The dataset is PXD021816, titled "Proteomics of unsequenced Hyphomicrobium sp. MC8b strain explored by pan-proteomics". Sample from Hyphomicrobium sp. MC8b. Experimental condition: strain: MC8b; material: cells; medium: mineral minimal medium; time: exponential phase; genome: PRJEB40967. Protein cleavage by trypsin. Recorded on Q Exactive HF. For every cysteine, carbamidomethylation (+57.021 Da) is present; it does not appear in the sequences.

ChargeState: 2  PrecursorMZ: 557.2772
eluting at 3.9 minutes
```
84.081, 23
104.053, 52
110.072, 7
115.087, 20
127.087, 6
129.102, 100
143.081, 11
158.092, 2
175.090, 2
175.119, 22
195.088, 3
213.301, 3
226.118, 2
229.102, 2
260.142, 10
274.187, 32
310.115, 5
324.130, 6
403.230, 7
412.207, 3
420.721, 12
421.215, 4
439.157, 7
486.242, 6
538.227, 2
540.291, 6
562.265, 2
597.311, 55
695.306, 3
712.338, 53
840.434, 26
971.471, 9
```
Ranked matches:
- AAMKDGHEVR: 0.99
Modified residues: none; Chemical formula: C45H76N16O15S; Theoretical neutral mass: 1112.5397 Da; Share of listed intensity explained: 76%; Cleavages seen: 8 of 9; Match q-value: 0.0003; Protein match: Bacterial nucleoid protein Hbs (SAMN04488557_2084, A0A1I7NGC2); Residues the ladder does not order: none
Matched peaks: 84.081 K-17 immonium, 104.053 M immonium, 110.072 H immonium, 115.087 a2, 143.081 b2, 158.092 y1-17, 175.119 y1, 195.088 internal GH, 260.142 internal MK, 274.187 y2, 310.115 internal DGH, 324.130 internal GHE, 403.230 y3, 412.207 y7-17^2+, 420.721 y7^2+, 439.157 internal DGHE, 486.242 y8^2+, 540.291 y4, 597.311 y5, 695.306 y6-17, 712.338 y6, 840.434 y7, 971.471 y8